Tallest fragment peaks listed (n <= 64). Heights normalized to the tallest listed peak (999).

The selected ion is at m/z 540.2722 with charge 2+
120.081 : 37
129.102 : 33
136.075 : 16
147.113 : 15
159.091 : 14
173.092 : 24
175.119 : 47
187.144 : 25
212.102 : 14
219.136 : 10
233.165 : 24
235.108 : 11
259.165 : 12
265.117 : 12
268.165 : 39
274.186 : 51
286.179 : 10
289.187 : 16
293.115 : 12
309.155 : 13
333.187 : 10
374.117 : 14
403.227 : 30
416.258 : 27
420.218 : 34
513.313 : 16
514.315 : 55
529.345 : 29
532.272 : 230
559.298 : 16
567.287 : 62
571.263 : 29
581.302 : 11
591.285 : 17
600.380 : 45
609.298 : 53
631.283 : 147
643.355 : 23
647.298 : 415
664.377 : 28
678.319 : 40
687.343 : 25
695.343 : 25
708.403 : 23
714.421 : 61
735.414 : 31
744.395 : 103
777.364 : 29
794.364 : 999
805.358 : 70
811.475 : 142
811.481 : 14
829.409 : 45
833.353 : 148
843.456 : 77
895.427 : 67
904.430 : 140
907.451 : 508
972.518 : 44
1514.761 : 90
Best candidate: ATLFDEEVR
Conf.: 99%
Not ruled out: none close
Monoisotopic mass: 1078.5295 Da
Precursor error: +0.3 ppm
Explained intensity: 55%
Protein match: Golgi apparatus protein 1 (CHLRE_12g512000v5, A0A2K3D2H8)
Taxon: Chlamydomonas reinhardtii
Neutral mass: 1078.530 Da
Fragment assignments: y1 +R 175.12, y2 +V 274.19, y3 +E 403.23, y4 +E 532.27, y5 +D 647.30, y6 +F 794.36, y7 +L 907.45, b2 +AT 173.09, b3 +L 286.18, b3-H2O 268.17, internal-DEE 374.12, imm(F) 120.08

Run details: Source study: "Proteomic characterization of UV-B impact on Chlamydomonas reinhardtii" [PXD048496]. The sample was obtained from Chlamydomonas reinhardtii. Experimental condition: material: cells, membrane-enriched pellet; treatment: control (UV-B blocked); time: 16 h; medium: High Salt Medium. Proteins were cut into peptides with trypsin. Instrument for these spectra: Q Exactive HF.